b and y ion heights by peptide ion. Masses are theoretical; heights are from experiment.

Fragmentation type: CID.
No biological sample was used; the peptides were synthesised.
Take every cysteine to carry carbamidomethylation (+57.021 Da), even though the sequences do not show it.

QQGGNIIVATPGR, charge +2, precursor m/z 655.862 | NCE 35
232.140 1 y2
257.124 6 b2
300.677 1 y6^2
314.146 1 b3
329.193 100 y3
357.219 1 y7^2
371.167 1 b4
430.241 93 y4
485.210 1 b5
499.293 1 y10^2
501.278 95 y5
527.804 4 y11^2
591.833 4 y12^2
598.294 7 b6
600.346 100 y6
711.378 8 b7
713.430 71 y7
810.447 9 b8
826.515 14 y8
881.484 16 b9
940.557 3 y9
982.532 19 b10
997.579 3 y10
1054.600 26 y11
1136.606 2 b12
1182.659 1 y12

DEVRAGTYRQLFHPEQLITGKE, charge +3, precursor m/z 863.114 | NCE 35
245.077 1 b2
250.627 1 b4^2
274.158 1 y5^2
276.155 2 y2
286.145 1 b5^2
333.177 5 y3
344.145 1 b3
365.180 1 b7^2
434.225 12 y4
459.251 1 y8^2
500.246 2 b4
547.309 4 y5
571.283 1 b5
576.306 1 y10^2
588.791 2 b10^2
628.305 2 b6
645.333 5 b11^2
660.393 5 y6
706.383 1 y12^2
718.868 17 b12^2
729.353 1 b7
770.412 5 y13^2
787.397 95 b13^2
788.451 19 y7
835.924 6 b14^2
848.462 4 y14^2
892.416 3 b8
900.445 17 b15^2
917.494 2 y8
929.994 1 y15^2
964.474 25 b16^2
980.518 1 y16^2
1009.029 4 y17^2
1014.547 23 y9
1021.016 49 b17^2
1044.547 5 y18^2
1048.517 2 b9
1077.558 100 b18^2
1122.598 1 y19^2
1128.082 17 b19^2
1151.605 4 y10
1156.593 37 b20^2
1176.576 1 b10
1220.640 5 b21^2
1236.653 1 y21^2
1289.660 1 b11
1298.674 1 y11
1411.758 1 y12
1436.728 1 b12
1539.817 1 y13
1573.787 1 b13
1695.918 1 y14
1799.882 1 b15

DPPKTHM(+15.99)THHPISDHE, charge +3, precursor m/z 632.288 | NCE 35
285.119 11 y2
349.161 3 y6^2
417.691 36 y7^2
487.178 22 y4
531.245 3 b9^2
536.744 17 y9^2
599.775 65 b10^2
600.262 54 y5
610.262 42 y10^2
697.315 100 y6
729.315 46 y12^2
748.359 80 b13^2
793.362 40 y13^2
805.873 27 b14^2
823.377 3 b7
834.374 21 y7
841.889 63 y14^2
874.402 46 b15^2
924.424 3 b8
1061.483 3 b9
1072.481 3 y9
1198.542 2 b10

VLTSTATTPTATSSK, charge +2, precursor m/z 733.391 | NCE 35
213.160 1 b2
234.145 1 y2
314.207 9 b3
321.177 6 y3
401.239 2 b4
422.225 8 y4
447.232 1 y9^2
482.751 1 y10^2
493.262 3 y5
502.287 12 b5
533.275 2 y11^2
573.324 22 b6
576.791 1 y12^2
594.309 1 y6
627.315 20 y13^2
674.372 9 b7
683.857 1 y14^2
691.362 99 y7
775.420 13 b8
792.410 54 y8
872.472 1 b9
893.457 100 y9
964.495 61 y10
973.520 1 b10
1044.557 3 b11
1065.542 18 y11
1145.605 3 b12
1152.574 17 y12
1232.637 1 b13
1253.622 15 y13
1319.669 1 b14

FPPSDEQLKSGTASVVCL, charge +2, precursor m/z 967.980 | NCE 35
292.133 4 y2
342.181 2 b3
391.201 4 y3
429.213 3 b4
490.269 1 y4
511.271 2 y10^2
544.240 3 b5
565.280 2 b10^2
577.301 5 y5
644.314 4 b12^2
648.339 2 y6
673.283 6 b6
696.364 3 y13^2
723.349 11 b14^2
749.386 11 y7
772.883 11 b15^2
797.393 2 y15^2
801.341 10 b7
806.408 4 y8
822.417 15 b16^2
845.919 16 y16^2
893.440 36 y9
894.446 42 y17^2
902.433 38 b17^2
914.425 100 b8
1021.535 13 y10
1042.520 14 b9
1129.552 7 b10
1134.619 6 y11
1186.574 5 b11
1262.677 4 y12
1287.622 7 b12
1358.659 10 b13
1391.720 8 y13
1445.691 6 b14
1506.747 2 y14
1544.759 14 b15
1593.779 3 y15
1643.828 14 b16
1690.832 16 y16

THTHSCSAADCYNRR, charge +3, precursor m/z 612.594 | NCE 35
175.119 1 y1
223.135 1 y3^2
239.114 18 b2
331.220 1 y2
340.162 3 b3
362.645 1 b6^2
384.682 13 y5^2
406.161 1 b7^2
442.196 1 y6^2
445.263 1 y3
477.198 2 b9^2
477.220 2 b4
513.233 1 y8^2
534.712 12 b10^2
556.749 2 y9^2
564.253 2 b5
608.326 2 y4
636.764 4 y10^2
680.280 12 y11^2
696.259 1 b12^2
724.283 1 b6
748.810 77 y12^2
753.280 1 b13^2
768.357 4 y5
799.333 100 y13^2
831.331 3 b14^2
867.863 1 y14^2
882.352 1 b8
883.384 1 y6
953.389 1 b9
1025.458 1 y8
1068.416 3 b10